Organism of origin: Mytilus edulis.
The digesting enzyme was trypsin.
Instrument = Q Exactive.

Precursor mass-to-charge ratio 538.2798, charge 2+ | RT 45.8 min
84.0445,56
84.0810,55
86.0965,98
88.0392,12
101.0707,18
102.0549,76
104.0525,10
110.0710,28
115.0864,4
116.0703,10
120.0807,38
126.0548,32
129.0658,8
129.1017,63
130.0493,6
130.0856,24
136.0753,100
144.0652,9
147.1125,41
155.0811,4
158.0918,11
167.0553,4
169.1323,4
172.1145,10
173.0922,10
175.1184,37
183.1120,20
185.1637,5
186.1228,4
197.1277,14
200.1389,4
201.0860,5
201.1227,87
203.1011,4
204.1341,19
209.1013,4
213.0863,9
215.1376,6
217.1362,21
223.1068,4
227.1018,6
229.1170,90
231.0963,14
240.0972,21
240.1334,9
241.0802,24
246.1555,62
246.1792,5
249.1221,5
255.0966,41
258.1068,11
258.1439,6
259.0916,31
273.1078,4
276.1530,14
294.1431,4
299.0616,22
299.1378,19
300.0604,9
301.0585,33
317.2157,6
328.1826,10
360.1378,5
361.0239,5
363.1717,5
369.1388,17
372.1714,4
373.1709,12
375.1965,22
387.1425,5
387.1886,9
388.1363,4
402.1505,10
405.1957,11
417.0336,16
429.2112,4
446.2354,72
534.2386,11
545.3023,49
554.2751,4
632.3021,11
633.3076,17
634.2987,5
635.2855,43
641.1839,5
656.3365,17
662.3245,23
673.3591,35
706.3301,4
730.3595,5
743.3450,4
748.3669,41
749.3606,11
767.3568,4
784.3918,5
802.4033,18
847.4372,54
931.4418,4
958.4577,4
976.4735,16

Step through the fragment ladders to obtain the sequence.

The neutral mass is 1074.545 Da for the 2+ precursor at m/z 538.2798.

y ladder as read from the C-terminus, with water plus a proton (19.018) as the base:
y1 147.1125: +128.0947 = K
y2 276.1530: +129.0405 = E
y3 405.1957: +129.0427 = E
y4 534.2386: +129.0429 = E
y5 635.2855: +101.0469 = T
y6 748.3669: +113.0814 = L/I
y7 847.4372: +99.0703 = V
y8 976.4735: +129.0363 = E
Last y -> MH+ (whole peptide): 99.08 = V

The b ladder begins at 1.007 (a proton) and is read from the N-terminus:
b2 229.1170: +228.1097 = possibly D + L/I, or E + V, or M + P (order not shown)
b3 328.1826: +99.0656 = V

Result: VEVLTEEEK, 1074.544 Da (calculated). The masses do not tell L from I, so that choice is not read from the ladders.

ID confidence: 99%
Peak assignments: y1 at 147.1125 | y2 at 276.1530 | y3 at 405.1957 | y4 at 534.2386 | y5 at 635.2855 | y6 at 748.3669 | y7 at 847.4372 | y8 at 976.4735 | b2 at 229.1170 | b3 at 328.1826 | y1-H2O at 129.1017 | y1-NH3 at 130.0856 | y2-H2O at 258.1439 | y3-H2O at 387.1886 | y6-H2O at 730.3595 | y8-H2O at 958.4577 | a2 at 201.1227 | int. TEE at 360.1378 | immonium E-H2O at 84.0445 | immonium K-NH3 at 84.0810 | immonium L/I at 86.0965 | immonium E at 102.0549